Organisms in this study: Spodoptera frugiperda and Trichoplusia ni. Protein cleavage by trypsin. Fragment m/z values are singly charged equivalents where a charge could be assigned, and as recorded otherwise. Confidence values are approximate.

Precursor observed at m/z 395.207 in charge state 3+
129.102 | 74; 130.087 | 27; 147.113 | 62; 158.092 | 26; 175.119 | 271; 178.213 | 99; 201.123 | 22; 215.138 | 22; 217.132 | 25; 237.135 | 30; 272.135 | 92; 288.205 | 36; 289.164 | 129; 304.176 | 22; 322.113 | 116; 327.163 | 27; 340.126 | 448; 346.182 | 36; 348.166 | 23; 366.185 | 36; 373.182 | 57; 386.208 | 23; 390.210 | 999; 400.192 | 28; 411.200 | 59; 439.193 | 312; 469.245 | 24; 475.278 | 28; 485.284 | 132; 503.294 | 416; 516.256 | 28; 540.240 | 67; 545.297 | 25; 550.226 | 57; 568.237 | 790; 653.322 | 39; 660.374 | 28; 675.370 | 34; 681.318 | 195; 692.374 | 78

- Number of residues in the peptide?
  The peptide has 10 residues.

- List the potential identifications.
  1. SDHVEILTNR [99%]

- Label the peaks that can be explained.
  158.092 = y1-17; 175.119 = y1; 215.138 = internal-LT; 237.135 = internal-HV; 272.135 = y2-17; 289.164 = y2; 322.113 = b3-18; 340.126 = b3; 373.182 = y3-17; 390.210 = y3; 411.200 = a4; 439.193 = b4; 485.284 = y4-18; 503.294 = y4; 540.240 = a5; 550.226 = b5-18; 568.237 = b5; 653.322 = a6; 681.318 = b6

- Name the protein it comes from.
  Sulfhydryl oxidase (LOC113493962, A0A7E5VHU5, Trichoplusia ni), residues 38 to 47.

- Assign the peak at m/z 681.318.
  Ion: b6. m/z: 681.318. Corresponds to the first 6 residues (SDHVEI), charge 1+.